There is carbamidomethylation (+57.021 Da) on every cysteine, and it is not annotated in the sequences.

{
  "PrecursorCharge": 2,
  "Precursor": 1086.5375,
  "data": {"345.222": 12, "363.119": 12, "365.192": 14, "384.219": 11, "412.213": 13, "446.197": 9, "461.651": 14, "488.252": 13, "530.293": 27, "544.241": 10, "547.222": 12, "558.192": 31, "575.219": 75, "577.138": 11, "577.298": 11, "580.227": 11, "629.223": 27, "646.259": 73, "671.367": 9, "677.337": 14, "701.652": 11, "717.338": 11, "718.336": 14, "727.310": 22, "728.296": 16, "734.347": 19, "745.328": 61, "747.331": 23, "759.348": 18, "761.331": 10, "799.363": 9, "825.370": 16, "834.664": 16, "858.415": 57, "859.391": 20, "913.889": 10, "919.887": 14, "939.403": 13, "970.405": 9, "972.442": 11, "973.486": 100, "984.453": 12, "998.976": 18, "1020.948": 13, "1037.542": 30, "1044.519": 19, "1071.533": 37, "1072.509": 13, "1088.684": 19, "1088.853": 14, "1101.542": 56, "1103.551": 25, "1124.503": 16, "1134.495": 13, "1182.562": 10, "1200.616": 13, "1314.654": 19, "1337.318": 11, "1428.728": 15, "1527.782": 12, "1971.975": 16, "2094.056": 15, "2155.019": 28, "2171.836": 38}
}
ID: SNCNVAVINVGAPAAGM(+15.99)NAAVR - very likely, 90%
Modified residues: oxidation on M17; Calculated mass: 2171.0576 Da; Mass error: +1.3 ppm; Share of listed intensity explained: 52%; Bond coverage: 10 of 21; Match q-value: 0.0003; Protein's organism: Mus musculus
Explained peaks:
345.22  y3
677.34  y6
973.49  y10
1044.52  y11
1101.54  y12
1200.62  y13
1314.65  y14
575.22  b5
646.26  b6
745.33  b7
858.42  b8
972.44  b9
1071.53  b10
717.34  y7-NH3
1037.54  y12-CH4SO
558.19  b5-NH3
629.22  b6-NH3
727.31  b7-H2O
728.30  b7-NH3
1182.56  b12-NH3

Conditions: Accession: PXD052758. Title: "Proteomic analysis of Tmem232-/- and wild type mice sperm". The sample under study is from Mus musculus. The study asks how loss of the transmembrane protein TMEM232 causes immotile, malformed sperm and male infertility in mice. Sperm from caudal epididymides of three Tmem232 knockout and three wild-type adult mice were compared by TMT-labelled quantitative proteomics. Conditions of this sample: material: sperm from caudal epididymis; time: 8 weeks old; multiplexed genotypes: Tmem232 knockout and wild type. Peptides were generated by digestion with trypsin. Analysis was carried out on timsTOF Pro. Processing: isotope clusters collapsed and converted to charge 1; other peaks left as measured.